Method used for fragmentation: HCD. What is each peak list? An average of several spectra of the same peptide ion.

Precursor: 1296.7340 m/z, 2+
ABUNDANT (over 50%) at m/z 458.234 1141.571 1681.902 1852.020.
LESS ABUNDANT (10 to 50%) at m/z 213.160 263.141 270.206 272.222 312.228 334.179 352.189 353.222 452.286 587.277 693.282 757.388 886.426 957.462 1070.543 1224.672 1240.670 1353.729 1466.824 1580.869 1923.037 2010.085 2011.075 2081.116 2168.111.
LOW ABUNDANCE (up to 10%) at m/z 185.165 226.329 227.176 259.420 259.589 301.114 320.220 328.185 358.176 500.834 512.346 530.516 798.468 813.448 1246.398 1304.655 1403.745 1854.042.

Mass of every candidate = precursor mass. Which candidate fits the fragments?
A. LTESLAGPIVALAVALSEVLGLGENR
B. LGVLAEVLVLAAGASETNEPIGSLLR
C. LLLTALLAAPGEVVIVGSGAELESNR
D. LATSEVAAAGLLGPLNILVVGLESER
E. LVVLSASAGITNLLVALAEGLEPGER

Candidate E: LVVLSASAGITNLLVALAEGLEPGER. A count of matched b and y ions gives 0 for A, 1 for B, 3 for C, 0 for D and 20 for E.

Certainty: 99%
Assigned peaks: 185.165 a2; 213.160 b2; 227.176 internal LL; 312.228 b3; 458.234 y4; 512.346 b5; 587.277 y5; 757.388 y7; 798.468 b9; 886.426 y8; 957.462 y9; 1070.543 y10; 1141.571 y11; 1240.670 y12; 1353.729 y13; 1466.824 y14; 1580.869 y15; 1681.902 y16; 1852.020 y18; 1923.037 y19; 2010.085 y20; 2011.075 y20 M+1; 2081.116 y21